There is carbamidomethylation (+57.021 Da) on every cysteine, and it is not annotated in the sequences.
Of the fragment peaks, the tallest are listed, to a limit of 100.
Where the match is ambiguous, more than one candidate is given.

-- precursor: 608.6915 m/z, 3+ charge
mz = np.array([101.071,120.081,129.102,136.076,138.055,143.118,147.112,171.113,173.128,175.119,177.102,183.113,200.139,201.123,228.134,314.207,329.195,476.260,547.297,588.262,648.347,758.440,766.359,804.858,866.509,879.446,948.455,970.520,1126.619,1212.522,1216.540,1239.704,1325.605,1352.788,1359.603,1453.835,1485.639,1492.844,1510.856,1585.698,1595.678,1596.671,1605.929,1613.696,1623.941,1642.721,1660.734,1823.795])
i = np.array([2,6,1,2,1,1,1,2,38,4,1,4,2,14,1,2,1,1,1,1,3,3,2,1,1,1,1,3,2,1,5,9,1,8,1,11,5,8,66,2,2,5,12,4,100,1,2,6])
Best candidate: SILGTIIRPDEILVER
Assignment confidence: near certain, 99%
Modified residues: none
Formula: C81H142N22O25
Intensity explained: 81%
Bond coverage: 9 of 15
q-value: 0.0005
Interpreted peaks:
* 175.12 = y1
* 758.44 = y6
* 970.52 = y8
* 1126.62 = y9
* 1239.70 = y10
* 1352.79 = y11
* 1453.84 = y12
* 1510.86 = y13
* 1623.94 = y14
* 201.12 = b2
* 314.21 = b3
* 1492.84 = y13-H2O
* 1605.93 = y14-H2O
* 183.11 = b2-H2O
* 173.13 = a2
* 143.12 = int(LG-CO)
* 171.11 = int(LG)

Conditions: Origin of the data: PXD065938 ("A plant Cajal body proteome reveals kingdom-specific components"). The sample is from Nicotiana benthamiana. Proteolysis was carried out with trypsin. These are deconvoluted peaks, so an ion of higher charge, the precursor included, can appear at its 1+ m/z.